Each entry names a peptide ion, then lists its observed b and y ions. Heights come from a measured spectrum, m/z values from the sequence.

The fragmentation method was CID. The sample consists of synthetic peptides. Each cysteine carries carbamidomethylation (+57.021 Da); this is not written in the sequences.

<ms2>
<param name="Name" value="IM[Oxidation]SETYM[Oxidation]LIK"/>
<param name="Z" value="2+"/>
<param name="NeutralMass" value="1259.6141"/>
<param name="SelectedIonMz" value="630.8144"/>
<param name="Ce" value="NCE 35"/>
<mz>1000.502 1001.432 574.272 261.127 784.427 683.380 913.470 1114.516 348.159 477.201 520.316 1147.537 260.197 373.281 741.312 888.348 578.249</mz>
<abundance>100 38 24 21 15 9 9 7 4 4 4 4 3 3 2 2 1</abundance>
<ion>"y8" "b8" "y9++" "b2" "y6" "y5" "y7" "b9" "b3" "b4" "y4" "y9" "y2" "y3" "b6" "b7" "b5"</ion>
</ms2>

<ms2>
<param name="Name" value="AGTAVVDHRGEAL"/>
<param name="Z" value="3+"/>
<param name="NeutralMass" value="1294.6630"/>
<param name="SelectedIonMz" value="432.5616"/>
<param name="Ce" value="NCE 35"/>
<mz>533.786 584.309 341.685 498.267 499.287 582.791 612.820</mz>
<abundance>100 71 43 43 43 43 43</abundance>
<ion>"y10++" "y11++" "y6++" "y9++" "b6" "b12++" "y12++"</ion>
</ms2>

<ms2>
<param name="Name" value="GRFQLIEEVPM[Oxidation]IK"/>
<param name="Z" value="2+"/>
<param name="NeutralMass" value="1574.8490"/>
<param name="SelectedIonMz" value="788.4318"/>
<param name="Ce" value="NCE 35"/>
<mz>1072.579 504.285 973.510 974.523 603.353 844.468 715.425 358.216 732.396 861.439 1316.667 1429.751 602.341</mz>
<abundance>100 43 43 25 18 18 14 7 7 7 7 7 4</abundance>
<ion>"b9" "y4" "b8" "y8" "y5" "b7" "b6" "b6++" "y6" "y7" "b11" "b12" "b5"</ion>
</ms2>

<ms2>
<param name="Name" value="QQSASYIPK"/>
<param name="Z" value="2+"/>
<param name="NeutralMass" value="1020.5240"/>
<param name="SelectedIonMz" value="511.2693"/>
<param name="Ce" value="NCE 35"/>
<mz>502.226 244.166 357.250 607.345 765.414 778.373 447.240 520.313 678.382 875.426 893.473 257.124</mz>
<abundance>100 18 17 7 5 3 2 2 2 2 2 1</abundance>
<ion>"b5" "y2" "y3" "y5" "y7" "b7" "y8++" "y4" "y6" "b8" "y8" "b2"</ion>
</ms2>